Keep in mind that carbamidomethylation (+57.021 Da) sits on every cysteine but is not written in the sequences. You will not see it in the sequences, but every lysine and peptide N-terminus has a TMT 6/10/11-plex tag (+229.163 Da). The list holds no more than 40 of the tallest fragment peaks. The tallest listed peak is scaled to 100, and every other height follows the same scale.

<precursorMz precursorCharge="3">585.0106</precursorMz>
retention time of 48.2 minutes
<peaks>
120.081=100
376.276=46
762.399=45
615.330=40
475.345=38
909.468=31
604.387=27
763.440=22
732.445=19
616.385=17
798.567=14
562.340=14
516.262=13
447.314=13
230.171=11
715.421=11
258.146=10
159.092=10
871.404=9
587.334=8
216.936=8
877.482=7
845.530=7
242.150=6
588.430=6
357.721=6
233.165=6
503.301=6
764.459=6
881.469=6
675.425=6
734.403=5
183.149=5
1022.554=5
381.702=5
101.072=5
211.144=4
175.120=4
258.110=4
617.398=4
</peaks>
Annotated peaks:
  376.276 y1+
  447.314 y2+
  562.340 y3+
  675.425 y4+
  877.482 y6+
  503.301 b3+
  616.385 b4+
  120.081 immonium F
  230.171 intact tag
Candidate: SSVLFLN(deam)SLDAK
Posterior probability: 70%
Close rivals: none of these (confidence 30%)
Measured neutral mass: 1752.010 Da

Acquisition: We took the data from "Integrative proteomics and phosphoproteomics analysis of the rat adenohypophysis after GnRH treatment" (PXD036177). The sample was obtained from Rattus norvegicus. Conditions of this sample: material: adenohypophysis; multiplexed conditions: negative control and GnRH (gonadorelin) treated. Enzyme used for proteolysis: trypsin. The mass spectrometer used was Q Exactive HF, with HCD as the fragmentation method.